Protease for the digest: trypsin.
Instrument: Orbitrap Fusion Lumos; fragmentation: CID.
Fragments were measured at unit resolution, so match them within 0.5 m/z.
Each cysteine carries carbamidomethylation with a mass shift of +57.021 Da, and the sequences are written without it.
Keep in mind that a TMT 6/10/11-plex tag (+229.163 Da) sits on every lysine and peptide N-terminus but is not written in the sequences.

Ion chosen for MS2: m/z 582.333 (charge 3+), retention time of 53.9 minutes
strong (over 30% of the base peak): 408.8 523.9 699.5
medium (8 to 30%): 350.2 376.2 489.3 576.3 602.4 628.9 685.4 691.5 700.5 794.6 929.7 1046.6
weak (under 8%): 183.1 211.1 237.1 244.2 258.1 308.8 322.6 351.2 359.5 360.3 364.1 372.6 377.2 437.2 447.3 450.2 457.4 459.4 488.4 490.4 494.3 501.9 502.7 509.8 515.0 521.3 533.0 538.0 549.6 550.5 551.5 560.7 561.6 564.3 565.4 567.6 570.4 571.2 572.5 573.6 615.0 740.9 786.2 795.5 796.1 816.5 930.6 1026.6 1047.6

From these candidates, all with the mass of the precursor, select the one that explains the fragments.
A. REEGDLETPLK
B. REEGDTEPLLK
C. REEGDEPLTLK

B fits best. Counting the matched b and y ions gives 12 for A, 19 for B and 13 for C.

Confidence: 99%
Annotated peaks: 376.2 [y1], 489.3 [y2], 602.4 [y3], 699.5 [y4], 350.2 [y4^2], 929.7 [y6], 551.5 [y8^2], 816.5 [b5], 408.8 [b5^2], 459.4 [b6^2], 1046.6 [b7], 523.9 [b7^2], 572.5 [b8^2], 628.9 [b9^2], 685.4 [b10^2], 1026.6 [y7-H2O], 576.3 [p-H2O^3], 377.2 [y1 iso1], 490.4 [y2 iso1], 700.5 [y4 iso1], 930.6 [y6 iso1], 1047.6 [b7 iso1]